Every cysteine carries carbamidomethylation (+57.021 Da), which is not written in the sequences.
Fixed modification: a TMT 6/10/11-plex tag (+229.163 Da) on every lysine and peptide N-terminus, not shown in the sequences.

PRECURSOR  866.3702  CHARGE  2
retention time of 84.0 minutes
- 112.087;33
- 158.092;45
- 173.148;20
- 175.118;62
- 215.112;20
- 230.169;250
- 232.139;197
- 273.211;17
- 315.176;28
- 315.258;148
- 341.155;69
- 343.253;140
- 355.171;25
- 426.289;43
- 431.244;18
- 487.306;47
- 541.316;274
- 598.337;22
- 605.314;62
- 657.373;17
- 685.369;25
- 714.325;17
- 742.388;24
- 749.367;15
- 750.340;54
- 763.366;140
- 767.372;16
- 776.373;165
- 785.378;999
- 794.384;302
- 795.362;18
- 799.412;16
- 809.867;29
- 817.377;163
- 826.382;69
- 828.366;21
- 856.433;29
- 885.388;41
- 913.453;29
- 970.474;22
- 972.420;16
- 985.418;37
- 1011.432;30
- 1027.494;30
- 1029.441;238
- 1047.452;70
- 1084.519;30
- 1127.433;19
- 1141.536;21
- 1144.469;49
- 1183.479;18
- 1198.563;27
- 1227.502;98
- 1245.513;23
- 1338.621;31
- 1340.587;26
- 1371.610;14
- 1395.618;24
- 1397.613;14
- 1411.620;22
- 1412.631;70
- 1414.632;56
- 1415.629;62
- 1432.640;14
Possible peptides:
1. LM(ox)DGSGGGGGGGGGGT(ph)GR (99%)
Mods: oxidation on M2 and phosphorylation on T16; Calculated monoisotopic mass: 1730.7246 Da; Precursor mass error: +0.7 ppm; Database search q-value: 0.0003; Protein match: Uncharacterized protein (CHLRE_03g161550v5, A8IFZ1); Residues the ladder does not order: M2-D3, G4-S5, G6-T16
Fragment ions: 112.09: Imm-R-NH3; 158.09: y1-NH3; 175.12: y1; 215.11: y2-NH3; 230.17: whole tag; 232.14: y2; 315.18: y3-H3PO4; 315.26: a1; 343.25: b1; 426.29: b2-CH4SO; 541.32: b3-CH4SO; 598.34: b4-CH4SO; 605.31: b3; 685.37: b5-CH4SO; 714.33: y10-H3PO4; 742.39: b6-CH4SO; 749.37: b5; 799.41: b7-CH4SO; 817.38: prec-H3PO4^2; 828.37: y12-H3PO4; 856.43: b8-CH4SO; 885.39: y13-H3PO4; 913.45: b9-CH4SO; 970.47: b10-CH4SO; 972.42: y14-H3PO4; 1027.49: b11-CH4SO; 1029.44: y15-H3PO4; 1084.52: b12-CH4SO; 1141.54: b13-CH4SO; 1144.47: y16-H3PO4; 1198.56: b14-CH4SO

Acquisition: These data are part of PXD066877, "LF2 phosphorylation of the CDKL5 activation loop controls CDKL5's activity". The sample was taken from Chlamydomonas reinhardtii. Sample details: method: TMT 6-plex, Q Exactive Plus. Digestion was done with trypsin. Spectra were acquired by HCD fragmentation.